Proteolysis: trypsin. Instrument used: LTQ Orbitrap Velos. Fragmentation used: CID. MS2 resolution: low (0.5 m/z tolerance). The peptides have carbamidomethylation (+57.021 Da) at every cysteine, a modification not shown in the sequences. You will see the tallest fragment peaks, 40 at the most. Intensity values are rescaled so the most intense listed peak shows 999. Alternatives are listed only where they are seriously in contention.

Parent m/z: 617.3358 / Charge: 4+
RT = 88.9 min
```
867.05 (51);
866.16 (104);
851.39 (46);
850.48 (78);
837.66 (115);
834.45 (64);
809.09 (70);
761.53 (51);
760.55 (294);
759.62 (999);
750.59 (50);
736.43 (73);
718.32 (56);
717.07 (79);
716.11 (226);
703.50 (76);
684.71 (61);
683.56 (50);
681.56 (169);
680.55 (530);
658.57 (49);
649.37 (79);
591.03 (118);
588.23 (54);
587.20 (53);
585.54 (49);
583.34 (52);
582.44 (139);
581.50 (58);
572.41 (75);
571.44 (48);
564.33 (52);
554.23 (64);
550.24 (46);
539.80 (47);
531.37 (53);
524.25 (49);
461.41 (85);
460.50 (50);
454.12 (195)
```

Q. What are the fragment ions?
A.
y8	834.45
y13++	680.55
y14++ +A	716.11
y15++ +S	759.62
y17++ +GV	837.66
y18++ +G	866.16
b6	550.24
b7 +V	649.37
b8 +S	736.43
b10 +GG	850.48
y13+++ or y4	454.12
b10 M+1	851.39

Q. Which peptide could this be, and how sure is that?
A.
  IK[Label:13C(6)15N(2)]GGADVSGGVSAPDISLGEGHLSVK[Label:13C(6)15N(2)] | 0.99